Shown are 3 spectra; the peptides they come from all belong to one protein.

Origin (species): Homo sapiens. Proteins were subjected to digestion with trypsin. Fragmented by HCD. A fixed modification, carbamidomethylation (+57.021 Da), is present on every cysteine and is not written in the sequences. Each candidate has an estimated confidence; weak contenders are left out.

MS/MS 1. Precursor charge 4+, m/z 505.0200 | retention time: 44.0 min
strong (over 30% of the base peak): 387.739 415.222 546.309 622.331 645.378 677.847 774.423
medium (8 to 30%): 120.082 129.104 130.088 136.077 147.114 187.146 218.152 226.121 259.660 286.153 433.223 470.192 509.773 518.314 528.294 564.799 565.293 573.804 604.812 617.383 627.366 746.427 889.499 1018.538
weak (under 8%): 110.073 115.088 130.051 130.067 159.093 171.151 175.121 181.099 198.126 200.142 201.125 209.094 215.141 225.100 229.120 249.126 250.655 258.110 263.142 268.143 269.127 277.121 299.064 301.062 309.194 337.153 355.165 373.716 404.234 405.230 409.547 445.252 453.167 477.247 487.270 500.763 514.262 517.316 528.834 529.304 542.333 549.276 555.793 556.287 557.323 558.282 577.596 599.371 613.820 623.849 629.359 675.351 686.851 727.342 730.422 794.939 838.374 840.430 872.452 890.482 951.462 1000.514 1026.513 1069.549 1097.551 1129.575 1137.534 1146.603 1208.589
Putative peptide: ERFLVEPQEDTRLWAK
How sure: 99%
Matched peaks:
mz,ion
147.114,y1
218.152,y2
404.234,y3
517.316,y4
387.739,y6^2
889.499,y7
445.252,y7^2
1018.538,y8
509.773,y8^2
1146.603,y9
573.804,y9^2
622.331,y10^2
415.222,y10^3
686.851,y11^2
286.153,b2
433.223,b3
546.309,b4
645.378,b5
774.423,b6
129.104,y1-H2O
130.088,y1-NH3
200.142,y2-H2O
201.125,y2-NH3
1129.575,y9-NH3
564.799,y9-H2O^2
565.293,y9-NH3^2
613.820,y10-NH3^2
677.847,y11-H2O^2
268.143,b2-H2O
269.127,b2-NH3
528.294,b4-H2O
627.366,b5-H2O
555.793,b9-H2O^2
405.230,a3
518.314,a4
617.383,a5
746.427,a6
500.763,precursor-NH3^4
198.126,PQ-CO internal
226.121,PQ internal
229.120,VE internal
258.110,QE internal
337.153,EPQ-H2O internal
355.165,EPQ internal
470.192,PQED internal
557.323,TRLW internal
727.342,PQEDTR internal
120.082,imm F
159.093,imm W

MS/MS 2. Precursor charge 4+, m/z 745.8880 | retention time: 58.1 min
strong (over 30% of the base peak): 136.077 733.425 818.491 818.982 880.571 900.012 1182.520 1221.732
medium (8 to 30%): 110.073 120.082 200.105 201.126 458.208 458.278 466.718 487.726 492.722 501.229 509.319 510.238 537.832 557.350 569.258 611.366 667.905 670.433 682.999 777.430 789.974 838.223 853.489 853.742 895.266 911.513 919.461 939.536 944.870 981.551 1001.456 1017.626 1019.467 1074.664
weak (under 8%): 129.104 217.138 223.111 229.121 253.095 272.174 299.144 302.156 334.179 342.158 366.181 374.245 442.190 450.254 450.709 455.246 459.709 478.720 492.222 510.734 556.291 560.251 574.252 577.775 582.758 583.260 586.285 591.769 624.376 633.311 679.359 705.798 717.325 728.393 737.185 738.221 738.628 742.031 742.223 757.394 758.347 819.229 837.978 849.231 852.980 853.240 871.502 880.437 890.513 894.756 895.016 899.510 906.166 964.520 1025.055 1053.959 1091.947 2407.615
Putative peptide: TPARDYNNSYYGLMLFGHPLLVSVPR
How sure: 99%
Matched peaks:
mz,ion
272.174,y2
458.278,y4
557.350,y5
670.433,y6
880.571,y8
1017.626,y9
509.319,y9^2
1074.664,y10
537.832,y10^2
1221.732,y11
611.366,y11^2
667.905,y12^2
733.425,y13^2
789.974,y14^2
818.491,y15^2
900.012,y16^2
981.551,y17^2
1025.055,y18^2
466.718,b8^2
1019.467,b9
510.238,b9^2
1182.520,b10
591.769,b10^2
758.347,b13^2
458.208,b8-NH3^2
1001.456,b9-H2O
501.229,b9-H2O^2
582.758,b10-H2O^2
583.260,b10-NH3^2
302.156,GLM internal
334.179,YGL internal
342.158,FGH internal
455.246,LFGH internal
110.073,imm H
120.082,imm F
136.077,imm Y

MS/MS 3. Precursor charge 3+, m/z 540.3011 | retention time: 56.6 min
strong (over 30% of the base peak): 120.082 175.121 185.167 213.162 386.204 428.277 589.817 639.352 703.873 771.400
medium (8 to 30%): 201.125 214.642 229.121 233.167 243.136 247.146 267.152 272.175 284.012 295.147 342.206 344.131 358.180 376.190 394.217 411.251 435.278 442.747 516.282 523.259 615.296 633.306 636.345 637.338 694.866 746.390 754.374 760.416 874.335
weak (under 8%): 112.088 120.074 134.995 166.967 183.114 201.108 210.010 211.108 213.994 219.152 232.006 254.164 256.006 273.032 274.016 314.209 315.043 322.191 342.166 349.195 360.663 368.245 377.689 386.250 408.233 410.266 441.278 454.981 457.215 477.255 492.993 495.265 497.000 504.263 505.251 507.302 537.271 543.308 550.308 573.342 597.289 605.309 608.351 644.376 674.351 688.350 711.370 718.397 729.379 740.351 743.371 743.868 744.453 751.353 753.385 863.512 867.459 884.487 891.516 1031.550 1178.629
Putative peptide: VLEVFFIPMDPRR
How sure: 99%
Matched peaks:
mz,ion
175.121,y1
428.277,y3
214.642,y3^2
543.308,y4
674.351,y5
771.400,y6
386.204,y6^2
884.487,y7
442.747,y7^2
1031.550,y8
516.282,y8^2
1178.629,y9
589.817,y9^2
639.352,y10^2
703.873,y11^2
760.416,y12^2
213.162,b2
342.206,b3
441.278,b4
410.266,y3-H2O
411.251,y3-NH3
753.385,y6-H2O
754.374,y6-NH3
377.689,y6-NH3^2
867.459,y7-NH3
694.866,y11-H2O^2
185.167,a2
314.209,a3
201.125,EV-CO internal
211.108,EV-H2O internal
219.152,VF-CO internal
229.121,EV internal
243.136,LE internal
247.146,VF internal
254.164,PR internal
267.152,FF-CO internal
295.147,FF internal
344.131,PMD internal
358.180,EVF-H2O internal
376.190,EVF internal
394.217,VFF internal
408.233,FFI internal
457.215,IPMD internal
507.302,VFFI internal
523.259,EVFF internal
597.289,PMDPR internal
112.088,imm R-NH3
120.082,imm F

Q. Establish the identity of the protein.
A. Ubiquitin carboxyl-terminal hydrolase 11 (USP11, P51784).

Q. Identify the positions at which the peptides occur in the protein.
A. ERFLVEPQEDTRLWAK (230-245), VLEVFFIPMDPRR (495-507), TPARDYNNSYYGLMLFGHPLLVSVPR (598-623).

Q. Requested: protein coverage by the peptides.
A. 6%, that is 55 of 963 residues.